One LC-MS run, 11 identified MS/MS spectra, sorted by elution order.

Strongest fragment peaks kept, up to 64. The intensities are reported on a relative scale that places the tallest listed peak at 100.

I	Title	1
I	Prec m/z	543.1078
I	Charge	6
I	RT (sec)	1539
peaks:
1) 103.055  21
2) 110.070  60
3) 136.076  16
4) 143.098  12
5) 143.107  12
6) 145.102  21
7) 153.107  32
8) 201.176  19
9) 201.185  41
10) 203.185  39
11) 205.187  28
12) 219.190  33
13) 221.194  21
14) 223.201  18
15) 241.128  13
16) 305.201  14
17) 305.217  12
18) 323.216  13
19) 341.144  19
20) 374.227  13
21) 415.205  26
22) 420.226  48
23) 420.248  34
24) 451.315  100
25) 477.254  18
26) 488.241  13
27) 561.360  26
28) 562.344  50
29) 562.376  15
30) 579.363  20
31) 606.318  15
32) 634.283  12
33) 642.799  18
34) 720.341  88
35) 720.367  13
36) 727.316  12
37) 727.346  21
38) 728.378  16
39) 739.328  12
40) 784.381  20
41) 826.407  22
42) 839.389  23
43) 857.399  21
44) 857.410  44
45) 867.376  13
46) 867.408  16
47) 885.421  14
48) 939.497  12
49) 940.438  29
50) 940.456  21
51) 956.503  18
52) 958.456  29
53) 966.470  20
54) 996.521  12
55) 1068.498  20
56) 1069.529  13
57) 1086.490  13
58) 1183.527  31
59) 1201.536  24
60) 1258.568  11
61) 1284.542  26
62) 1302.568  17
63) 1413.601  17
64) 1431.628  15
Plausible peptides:
* (+304.21)-DGQDHTQDTELVETRPAGDGTFQK(+304.21), highly likely, 90%
PTMs: an iTRAQ 8-plex tag on the N-terminus and an iTRAQ 8-plex tag on K24 | Chemical formula: C123[13C]14H217N39[15N]2O50 | Precursor error: -2.4 ppm | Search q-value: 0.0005
What each peak is: 110.070 (immonium H) | 341.144 (internal-PAGD) | 451.315 (y1) | 477.254 (b2) | 561.360 (y2-H2O) | 562.344 (y2-NH3) | 579.363 (y2) | 642.799 (b9-H2O++) | 720.341 (b4) | 839.389 (b5-H2O) | 857.410 (b5) | 940.438 (b6-H2O) | 958.456 (b6) | 1068.498 (b7-H2O) | 1086.490 (b7) | 1183.527 (b8-H2O) | 1201.536 (b8) | 1284.542 (b9-H2O) | 1302.568 (b9) | 1413.601 (b10-H2O) | 1431.628 (b10)

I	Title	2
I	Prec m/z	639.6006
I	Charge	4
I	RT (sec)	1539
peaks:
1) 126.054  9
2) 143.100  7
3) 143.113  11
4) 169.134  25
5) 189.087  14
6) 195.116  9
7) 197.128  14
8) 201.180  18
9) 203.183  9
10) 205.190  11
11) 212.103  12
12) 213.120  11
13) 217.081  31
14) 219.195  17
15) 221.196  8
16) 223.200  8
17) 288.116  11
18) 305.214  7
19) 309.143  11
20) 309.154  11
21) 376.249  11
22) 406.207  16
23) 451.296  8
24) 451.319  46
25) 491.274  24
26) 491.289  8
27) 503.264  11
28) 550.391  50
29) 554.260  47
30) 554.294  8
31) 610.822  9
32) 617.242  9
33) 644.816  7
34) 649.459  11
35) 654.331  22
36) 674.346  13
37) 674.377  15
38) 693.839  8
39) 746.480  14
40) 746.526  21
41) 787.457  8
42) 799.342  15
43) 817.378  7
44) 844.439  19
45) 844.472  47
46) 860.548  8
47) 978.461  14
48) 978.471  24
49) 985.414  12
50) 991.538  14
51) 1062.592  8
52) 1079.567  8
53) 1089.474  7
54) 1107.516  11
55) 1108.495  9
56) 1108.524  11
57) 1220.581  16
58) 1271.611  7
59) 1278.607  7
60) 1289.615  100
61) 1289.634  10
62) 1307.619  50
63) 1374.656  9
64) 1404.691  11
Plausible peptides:
* (+304.21)-ADSREDEISPPPPNPVVK(+304.21), almost certain, 99%
PTMs: an iTRAQ 8-plex tag on the N-terminus and an iTRAQ 8-plex tag on K18 | Chemical formula: C98[13C]14H183N29[15N]2O36 | Precursor error: -4.7 ppm | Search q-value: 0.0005
What each peak is: 305.214 (cleaved tag) | 309.154 (internal-PPN) | 376.249 (b1) | 406.207 (internal-PPPN) | 451.319 (y1) | 491.274 (b2) | 503.264 (internal-PPPPN) | 550.391 (y2) | 554.260 (b7++) | 649.459 (y3) | 654.331 (b9++) | 693.839 (b10-H2O++) | 860.548 (y5) | 978.471 (b6) | 1107.516 (b7) | 1108.524 (b7 isotope) | 1289.634 (b9-H2O) | 1307.619 (b9) | 1404.691 (b10)

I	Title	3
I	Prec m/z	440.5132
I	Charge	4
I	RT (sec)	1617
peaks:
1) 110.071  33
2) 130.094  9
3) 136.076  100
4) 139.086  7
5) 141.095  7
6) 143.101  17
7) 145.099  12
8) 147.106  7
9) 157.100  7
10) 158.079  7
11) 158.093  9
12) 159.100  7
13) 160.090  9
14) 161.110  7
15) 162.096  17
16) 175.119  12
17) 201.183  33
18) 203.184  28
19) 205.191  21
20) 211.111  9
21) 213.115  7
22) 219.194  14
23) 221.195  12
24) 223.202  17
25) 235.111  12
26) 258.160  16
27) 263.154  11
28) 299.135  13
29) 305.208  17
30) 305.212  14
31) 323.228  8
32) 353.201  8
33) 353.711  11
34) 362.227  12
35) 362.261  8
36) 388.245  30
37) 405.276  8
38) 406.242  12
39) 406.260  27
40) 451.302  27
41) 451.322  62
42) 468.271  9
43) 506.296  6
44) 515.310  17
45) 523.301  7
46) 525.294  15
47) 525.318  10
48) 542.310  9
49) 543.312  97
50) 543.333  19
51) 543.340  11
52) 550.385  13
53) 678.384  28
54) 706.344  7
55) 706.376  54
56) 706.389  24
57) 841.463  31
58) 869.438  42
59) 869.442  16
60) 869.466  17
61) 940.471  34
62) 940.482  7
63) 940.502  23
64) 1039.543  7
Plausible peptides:
* (+304.21)-THYYAVAVVK(+304.21), almost certain, 99%
PTMs: an iTRAQ 8-plex tag on the N-terminus and an iTRAQ 8-plex tag on K10 | Chemical formula: C69[13C]14H131N19[15N]2O20 | Precursor error: -3.0 ppm | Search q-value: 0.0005
What each peak is: 110.071 (immonium H) | 136.076 (immonium Y) | 263.154 (b2-H2O++) | 305.212 (cleaved tag) | 406.260 (b1) | 451.322 (y1) | 525.318 (b2-H2O) | 543.312 (b2) | 550.385 (y2) | 678.384 (a3) | 706.376 (b3) | 869.442 (b4) | 940.482 (b5) | 1039.543 (b6)

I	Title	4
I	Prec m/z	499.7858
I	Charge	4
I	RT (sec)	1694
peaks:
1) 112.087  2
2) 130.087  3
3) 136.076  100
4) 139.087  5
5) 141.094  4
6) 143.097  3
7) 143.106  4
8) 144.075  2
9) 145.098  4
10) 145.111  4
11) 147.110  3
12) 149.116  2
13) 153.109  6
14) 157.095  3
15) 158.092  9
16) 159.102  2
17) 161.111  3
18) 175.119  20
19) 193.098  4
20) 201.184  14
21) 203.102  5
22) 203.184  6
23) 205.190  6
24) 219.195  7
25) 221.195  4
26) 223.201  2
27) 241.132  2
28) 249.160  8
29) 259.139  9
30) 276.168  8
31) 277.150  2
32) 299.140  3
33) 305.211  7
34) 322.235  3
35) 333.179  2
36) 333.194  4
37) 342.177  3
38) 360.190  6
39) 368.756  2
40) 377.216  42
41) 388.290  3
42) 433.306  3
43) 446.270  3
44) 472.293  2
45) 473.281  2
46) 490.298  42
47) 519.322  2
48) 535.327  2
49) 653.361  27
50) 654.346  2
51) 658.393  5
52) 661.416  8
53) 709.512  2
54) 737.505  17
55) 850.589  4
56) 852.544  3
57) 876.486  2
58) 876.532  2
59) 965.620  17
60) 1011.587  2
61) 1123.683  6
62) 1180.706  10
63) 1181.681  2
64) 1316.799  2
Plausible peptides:
* (+304.21)-K(+304.21)LDTGGYYITTR, almost certain, 99%
PTMs: an iTRAQ 8-plex tag on the N-terminus and an iTRAQ 8-plex tag on K1 | Chemical formula: C76[13C]14H146N22[15N]2O26 | Precursor error: -5.5 ppm | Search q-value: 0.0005
What each peak is: 112.087 (immonium R-NH3) | 136.076 (immonium Y) | 158.092 (y1-NH3) | 175.119 (y1) | 203.102 (internal-TT) | 259.139 (y2-NH3) | 276.168 (y2) | 305.211 (cleaved tag) | 360.190 (y3-NH3) | 377.216 (y3) | 472.293 (y4-H2O) | 473.281 (y4-NH3) | 490.298 (y4) | 653.361 (y5) | 709.512 (a1) | 737.505 (b1) | 850.589 (b2) | 965.620 (b3) | 1123.683 (b5) | 1180.706 (b6)

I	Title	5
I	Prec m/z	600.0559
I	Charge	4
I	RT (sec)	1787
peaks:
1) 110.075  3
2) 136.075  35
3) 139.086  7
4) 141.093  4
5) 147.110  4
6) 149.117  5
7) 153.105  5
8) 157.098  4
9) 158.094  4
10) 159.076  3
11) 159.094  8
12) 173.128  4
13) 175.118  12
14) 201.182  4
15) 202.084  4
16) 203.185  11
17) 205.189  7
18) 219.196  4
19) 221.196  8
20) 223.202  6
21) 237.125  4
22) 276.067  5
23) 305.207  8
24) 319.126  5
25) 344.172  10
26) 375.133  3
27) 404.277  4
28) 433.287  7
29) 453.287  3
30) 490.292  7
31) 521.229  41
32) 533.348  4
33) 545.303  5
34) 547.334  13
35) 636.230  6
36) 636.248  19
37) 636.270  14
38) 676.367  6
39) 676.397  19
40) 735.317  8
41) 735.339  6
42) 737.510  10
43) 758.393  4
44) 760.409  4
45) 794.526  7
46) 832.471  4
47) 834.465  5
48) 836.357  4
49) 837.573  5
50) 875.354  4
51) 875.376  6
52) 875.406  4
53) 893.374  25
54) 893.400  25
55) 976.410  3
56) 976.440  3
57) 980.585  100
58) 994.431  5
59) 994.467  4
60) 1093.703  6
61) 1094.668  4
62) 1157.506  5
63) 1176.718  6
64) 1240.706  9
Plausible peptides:
* (+304.21)-K(+304.21)GADIM(+15.99)YTGTVDC(+57.02)WR, almost certain, 99%
PTMs: an iTRAQ 8-plex tag on the N-terminus, an iTRAQ 8-plex tag on K1, oxidation on M6 and carbamidomethylation on C13 | Chemical formula: C90[13C]14H165N27[15N]2O31S2 | Precursor error: -5.5 ppm | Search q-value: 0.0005
What each peak is: 136.075 (immonium Y) | 158.094 (y1-NH3) | 159.076 (internal-TG) | 159.094 (immonium W) | 175.118 (y1) | 305.207 (cleaved tag) | 344.172 (y2-NH3) | 375.133 (internal-VDC(+57.02)) | 433.287 (b3++) | 521.229 (y3) | 547.334 (b5++) | 636.248 (y4) | 735.317 (y5) | 737.510 (b1) | 794.526 (b2) | 836.357 (y6) | 837.573 (a3) | 875.376 (y7-H2O) | 893.400 (y7) | 976.440 (y8-H2O) | 980.585 (b4) | 994.431 (y8) | 1093.703 (b5) | 1157.506 (y9) | 1240.706 (b6)

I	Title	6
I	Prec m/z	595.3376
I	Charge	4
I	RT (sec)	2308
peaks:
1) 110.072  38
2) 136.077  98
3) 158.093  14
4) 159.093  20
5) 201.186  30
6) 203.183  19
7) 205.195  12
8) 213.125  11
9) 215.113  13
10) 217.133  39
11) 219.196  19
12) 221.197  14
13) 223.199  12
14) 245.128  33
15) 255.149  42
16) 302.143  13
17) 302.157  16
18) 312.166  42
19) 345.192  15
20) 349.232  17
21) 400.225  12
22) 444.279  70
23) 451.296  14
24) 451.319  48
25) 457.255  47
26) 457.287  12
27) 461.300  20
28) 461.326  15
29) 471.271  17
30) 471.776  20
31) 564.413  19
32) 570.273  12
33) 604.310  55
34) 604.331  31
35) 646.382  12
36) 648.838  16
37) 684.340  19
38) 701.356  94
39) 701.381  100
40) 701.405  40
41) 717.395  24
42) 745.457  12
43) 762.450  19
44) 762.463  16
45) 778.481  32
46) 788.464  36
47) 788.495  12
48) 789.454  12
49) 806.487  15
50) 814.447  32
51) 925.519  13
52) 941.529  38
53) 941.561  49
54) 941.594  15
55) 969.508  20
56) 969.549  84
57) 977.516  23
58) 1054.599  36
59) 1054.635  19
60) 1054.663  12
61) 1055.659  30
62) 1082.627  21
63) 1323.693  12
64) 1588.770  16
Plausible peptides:
* (+304.21)-NVQAWHAGQYEILLK(+304.21), highly likely, 90%
PTMs: an iTRAQ 8-plex tag on the N-terminus and an iTRAQ 8-plex tag on K15 | Chemical formula: C96[13C]14H172N28[15N]2O28 | Precursor error: -6.5 ppm | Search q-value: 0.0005
What each peak is: 110.072 (immonium H) | 136.077 (immonium Y) | 159.093 (immonium W) | 451.296 (y5-H2O++) | 451.319 (y1) | 564.413 (y2) | 646.382 (b3) | 648.838 (b9++) | 1588.770 (b11)

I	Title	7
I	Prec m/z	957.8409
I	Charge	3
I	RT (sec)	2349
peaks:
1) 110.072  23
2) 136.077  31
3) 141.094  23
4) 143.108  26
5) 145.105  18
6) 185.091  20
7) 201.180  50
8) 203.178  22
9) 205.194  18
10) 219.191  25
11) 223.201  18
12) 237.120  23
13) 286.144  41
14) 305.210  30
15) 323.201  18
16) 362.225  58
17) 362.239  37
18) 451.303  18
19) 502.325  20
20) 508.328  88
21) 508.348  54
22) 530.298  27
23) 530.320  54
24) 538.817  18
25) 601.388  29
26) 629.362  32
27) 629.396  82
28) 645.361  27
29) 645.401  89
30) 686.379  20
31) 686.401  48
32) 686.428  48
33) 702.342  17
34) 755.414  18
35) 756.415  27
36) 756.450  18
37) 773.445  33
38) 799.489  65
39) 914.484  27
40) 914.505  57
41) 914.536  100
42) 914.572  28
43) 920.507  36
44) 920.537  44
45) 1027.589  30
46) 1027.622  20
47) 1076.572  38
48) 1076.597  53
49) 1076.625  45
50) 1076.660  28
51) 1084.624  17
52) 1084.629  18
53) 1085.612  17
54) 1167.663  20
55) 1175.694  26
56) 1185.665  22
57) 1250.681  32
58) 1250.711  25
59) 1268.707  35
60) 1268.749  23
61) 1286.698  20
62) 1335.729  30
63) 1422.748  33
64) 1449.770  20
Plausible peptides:
* (+304.21)-GPAVGIDLGTTYSC(+57.02)VGVFQHGK(+304.21), almost certain, 99%
PTMs: an iTRAQ 8-plex tag on the N-terminus, carbamidomethylation on C14 and an iTRAQ 8-plex tag on K22 | Chemical formula: C114[13C]14H203N33[15N]2O37S | Precursor error: -7.0 ppm | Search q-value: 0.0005
What each peak is: 110.072 (immonium H) | 136.077 (immonium Y) | 323.201 (y3++) | 362.239 (b1) | 502.325 (a3) | 508.348 (y2) | 530.298 (y7-NH3++) | 530.320 (b3) | 538.817 (y7++) | 629.396 (b4) | 645.401 (y3) | 686.401 (b5) | 773.445 (y4) | 799.489 (b6) | 914.536 (b7) | 920.537 (y5) | 1027.622 (b8) | 1076.625 (y7) | 1084.629 (b9) | 1167.663 (b10-H2O) | 1175.694 (y8) | 1185.665 (b10) | 1268.707 (b11-H2O) | 1335.729 (y9) | 1422.748 (y10) | 1449.770 (b12)

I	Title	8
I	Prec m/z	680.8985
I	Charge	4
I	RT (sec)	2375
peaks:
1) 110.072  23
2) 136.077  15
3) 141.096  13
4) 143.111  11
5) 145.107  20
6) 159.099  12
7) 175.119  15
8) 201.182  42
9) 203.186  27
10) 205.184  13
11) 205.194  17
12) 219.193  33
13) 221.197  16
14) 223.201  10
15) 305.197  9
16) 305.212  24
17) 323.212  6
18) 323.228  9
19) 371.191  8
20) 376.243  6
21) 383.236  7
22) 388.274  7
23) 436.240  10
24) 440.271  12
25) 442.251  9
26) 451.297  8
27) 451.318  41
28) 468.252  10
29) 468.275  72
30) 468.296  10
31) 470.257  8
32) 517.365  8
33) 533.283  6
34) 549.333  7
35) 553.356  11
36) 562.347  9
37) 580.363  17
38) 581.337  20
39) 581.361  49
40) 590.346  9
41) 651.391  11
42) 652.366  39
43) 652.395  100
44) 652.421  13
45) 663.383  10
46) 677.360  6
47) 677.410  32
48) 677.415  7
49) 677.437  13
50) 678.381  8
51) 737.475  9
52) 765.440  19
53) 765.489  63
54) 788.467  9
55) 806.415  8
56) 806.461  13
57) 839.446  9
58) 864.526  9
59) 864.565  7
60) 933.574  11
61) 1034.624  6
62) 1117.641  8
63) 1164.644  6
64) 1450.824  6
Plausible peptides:
* (+304.21)-YIAIVSTTVETK(+304.21)EPEK(+304.21), almost certain, 99%
PTMs: an iTRAQ 8-plex tag on the N-terminus, an iTRAQ 8-plex tag on K12 and an iTRAQ 8-plex tag on K16 | Chemical formula: C102[13C]21H206N27[15N]3O37 | Precursor error: -4.7 ppm | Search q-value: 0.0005
What each peak is: 136.077 (immonium Y) | 305.212 (cleaved tag) | 451.318 (y1) | 468.275 (b1) | 553.356 (a2) | 562.347 (y2-H2O) | 580.363 (y2) | 581.361 (b2) | 652.395 (b3) | 677.415 (y3) | 765.489 (b4) | 806.461 (y4) | 864.565 (b5) | 933.574 (b6-H2O) | 1034.624 (b7-H2O) | 1450.824 (y7-H2O)

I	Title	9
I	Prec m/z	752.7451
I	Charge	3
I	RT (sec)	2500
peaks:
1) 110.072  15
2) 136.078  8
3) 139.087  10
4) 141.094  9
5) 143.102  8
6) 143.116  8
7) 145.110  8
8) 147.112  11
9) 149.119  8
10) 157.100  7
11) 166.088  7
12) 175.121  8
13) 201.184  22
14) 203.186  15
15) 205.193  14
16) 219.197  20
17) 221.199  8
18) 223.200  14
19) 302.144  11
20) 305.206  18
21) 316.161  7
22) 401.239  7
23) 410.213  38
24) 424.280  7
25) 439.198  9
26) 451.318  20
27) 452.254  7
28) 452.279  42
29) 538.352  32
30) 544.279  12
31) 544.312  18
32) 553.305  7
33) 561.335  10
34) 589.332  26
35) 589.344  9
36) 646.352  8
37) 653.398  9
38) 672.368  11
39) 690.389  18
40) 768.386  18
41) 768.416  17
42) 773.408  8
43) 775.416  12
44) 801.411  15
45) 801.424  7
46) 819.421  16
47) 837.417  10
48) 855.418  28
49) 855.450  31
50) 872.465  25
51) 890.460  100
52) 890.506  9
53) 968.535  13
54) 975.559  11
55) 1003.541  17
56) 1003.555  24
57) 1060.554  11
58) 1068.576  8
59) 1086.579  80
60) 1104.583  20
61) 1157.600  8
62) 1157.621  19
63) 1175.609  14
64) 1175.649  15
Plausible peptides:
* (+304.21)-FHTEALTALLSDDSK(+304.21), almost certain, 99%
PTMs: an iTRAQ 8-plex tag on the N-terminus and an iTRAQ 8-plex tag on K15 | Chemical formula: C86[13C]14H162N24[15N]2O32 | Precursor error: -5.5 ppm | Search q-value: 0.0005
What each peak is: 110.072 (immonium H) | 410.213 (b4++) | 424.280 (a1) | 439.198 (internal-HTEA) | 451.318 (y1) | 452.279 (b1) | 538.352 (y2) | 561.335 (a2) | 589.344 (b2) | 672.368 (b3-H2O) | 690.389 (b3) | 768.416 (y4) | 775.416 (y12-NH3++) | 801.424 (b4-H2O) | 819.421 (b4) | 837.417 (y5-H2O) | 855.450 (y5) | 872.465 (b5-H2O) | 890.460 (b5) | 968.535 (y6) | 975.559 (a6) | 1003.555 (b6) | 1086.579 (b7-H2O) | 1104.583 (b7) | 1157.621 (b8-H2O) | 1175.649 (b8)

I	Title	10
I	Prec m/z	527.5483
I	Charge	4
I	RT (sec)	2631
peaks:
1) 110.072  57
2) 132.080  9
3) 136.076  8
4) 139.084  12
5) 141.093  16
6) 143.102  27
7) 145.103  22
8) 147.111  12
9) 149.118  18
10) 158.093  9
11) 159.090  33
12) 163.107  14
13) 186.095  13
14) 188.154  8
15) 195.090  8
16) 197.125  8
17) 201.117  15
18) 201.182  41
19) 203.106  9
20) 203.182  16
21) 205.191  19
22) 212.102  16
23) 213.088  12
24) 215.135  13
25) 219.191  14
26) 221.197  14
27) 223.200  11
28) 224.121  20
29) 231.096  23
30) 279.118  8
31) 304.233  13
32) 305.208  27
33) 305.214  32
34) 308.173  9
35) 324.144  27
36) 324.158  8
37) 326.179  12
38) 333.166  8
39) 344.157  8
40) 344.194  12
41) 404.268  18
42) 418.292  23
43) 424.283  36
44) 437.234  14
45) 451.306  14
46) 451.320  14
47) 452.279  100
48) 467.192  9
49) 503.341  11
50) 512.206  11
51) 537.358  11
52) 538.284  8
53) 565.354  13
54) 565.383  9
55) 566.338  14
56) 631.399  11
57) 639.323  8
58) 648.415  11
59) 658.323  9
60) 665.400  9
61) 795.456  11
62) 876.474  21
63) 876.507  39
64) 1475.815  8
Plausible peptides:
* (+304.21)-FITEIWHPNVDK(+304.21), almost certain, 99%
PTMs: an iTRAQ 8-plex tag on the N-terminus and an iTRAQ 8-plex tag on K12 | Chemical formula: C85[13C]14H151N23[15N]2O25 | Precursor error: -3.9 ppm | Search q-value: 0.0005
What each peak is: 110.072 (immonium H) | 159.090 (immonium W) | 305.214 (cleaved tag) | 424.283 (a1) | 451.320 (y1) | 452.279 (b1) | 565.354 (b2) | 566.338 (y2) | 648.415 (b3-H2O) | 665.400 (y3) | 795.456 (b4) | 876.507 (y5)

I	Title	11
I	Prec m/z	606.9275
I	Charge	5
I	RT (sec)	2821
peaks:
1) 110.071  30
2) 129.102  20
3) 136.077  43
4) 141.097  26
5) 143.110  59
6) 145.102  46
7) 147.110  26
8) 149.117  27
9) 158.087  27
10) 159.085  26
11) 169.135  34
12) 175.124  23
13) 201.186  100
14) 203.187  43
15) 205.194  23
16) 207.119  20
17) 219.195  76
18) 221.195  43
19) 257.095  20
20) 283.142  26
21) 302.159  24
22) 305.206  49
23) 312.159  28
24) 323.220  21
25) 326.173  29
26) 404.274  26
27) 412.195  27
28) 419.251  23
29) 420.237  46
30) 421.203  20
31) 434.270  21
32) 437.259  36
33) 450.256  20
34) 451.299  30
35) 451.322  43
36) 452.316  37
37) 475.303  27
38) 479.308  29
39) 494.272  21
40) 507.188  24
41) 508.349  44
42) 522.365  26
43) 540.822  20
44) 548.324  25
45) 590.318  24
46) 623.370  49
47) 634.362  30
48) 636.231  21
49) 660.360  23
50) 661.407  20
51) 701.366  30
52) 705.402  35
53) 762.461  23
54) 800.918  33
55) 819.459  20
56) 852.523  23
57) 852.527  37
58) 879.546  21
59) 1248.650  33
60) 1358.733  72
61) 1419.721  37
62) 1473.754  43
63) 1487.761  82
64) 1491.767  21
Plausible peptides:
* (+304.21)-DK(+304.21)PMYDEIFYTLSPVDGK(+304.21), almost certain, 99%
PTMs: an iTRAQ 8-plex tag on the N-terminus, an iTRAQ 8-plex tag on K2 and an iTRAQ 8-plex tag on K18 | Chemical formula: C118[13C]21H216N29[15N]3O40S | Precursor error: -5.8 ppm | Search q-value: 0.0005
What each peak is: 136.077 (immonium Y) | 312.159 (internal-PVD) | 420.237 (b1) | 451.322 (y1) | 475.303 (b3++) | 508.349 (y2) | 540.822 (b4++) | 623.370 (y3) | 661.407 (internal-K(+304.21)PM) | 705.402 (y4-NH3) | 800.918 (b8++) | 852.527 (b2) | 1358.733 (b6) | 1487.761 (b7)

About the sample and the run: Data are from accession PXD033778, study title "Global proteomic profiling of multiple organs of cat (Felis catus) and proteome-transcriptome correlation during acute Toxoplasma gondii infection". Taxon: Felis catus. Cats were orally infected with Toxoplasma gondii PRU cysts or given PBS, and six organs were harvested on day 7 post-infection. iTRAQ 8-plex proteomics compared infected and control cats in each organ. Sample conditions: time: 7 days post-infection. Cleaved with trypsin. Measurements were performed with TripleTOF 5600 as the instrument.